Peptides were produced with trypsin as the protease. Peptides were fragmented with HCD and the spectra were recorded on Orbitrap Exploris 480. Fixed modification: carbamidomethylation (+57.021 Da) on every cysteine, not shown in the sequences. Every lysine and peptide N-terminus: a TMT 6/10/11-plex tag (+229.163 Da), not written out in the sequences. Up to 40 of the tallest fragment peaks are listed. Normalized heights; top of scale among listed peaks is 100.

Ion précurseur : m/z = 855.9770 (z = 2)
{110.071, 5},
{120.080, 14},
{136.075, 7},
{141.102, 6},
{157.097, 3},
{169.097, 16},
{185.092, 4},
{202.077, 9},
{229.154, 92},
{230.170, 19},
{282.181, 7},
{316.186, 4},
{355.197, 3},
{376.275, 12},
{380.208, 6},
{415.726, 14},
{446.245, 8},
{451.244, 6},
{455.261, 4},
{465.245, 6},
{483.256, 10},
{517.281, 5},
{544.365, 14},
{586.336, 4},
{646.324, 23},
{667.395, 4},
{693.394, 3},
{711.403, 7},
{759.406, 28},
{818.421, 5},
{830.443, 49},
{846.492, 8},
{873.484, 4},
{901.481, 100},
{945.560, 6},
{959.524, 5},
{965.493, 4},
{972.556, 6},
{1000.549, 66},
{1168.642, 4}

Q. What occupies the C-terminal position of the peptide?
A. Leucine or isoleucine [L/I].

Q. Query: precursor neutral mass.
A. 1709.939 Da [(m/z − 1.00728) × 2].

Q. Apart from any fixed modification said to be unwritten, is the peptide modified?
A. No modifications to list.

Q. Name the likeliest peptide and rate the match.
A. TDAELAAVPALGGSPL - 99%

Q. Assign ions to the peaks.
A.
ion	m/z
y(2) +PL	229.15
y(3) +S	316.19
y(8)	711.40
b(2) +TD	446.25
b(3) +A	517.28
b(4) +E	646.32
b(5) +L	759.41
b(6) +A	830.44
b(7) +A	901.48
b(8) +V	1000.55
b(10) +PA	1168.64
y(4)-H2O	355.20
y(8)-H2O	693.39
a(7)	873.48
a(8)	972.56
internal-PA-CO	141.10
internal-SP-CO	157.10
internal-PA	169.10
internal-SP	185.09
internal-PAL	282.18
internal-PALGGS	483.26
intact tag	230.17

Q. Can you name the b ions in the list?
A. b2, b3, b4, b5, b6, b7, b8 and b10.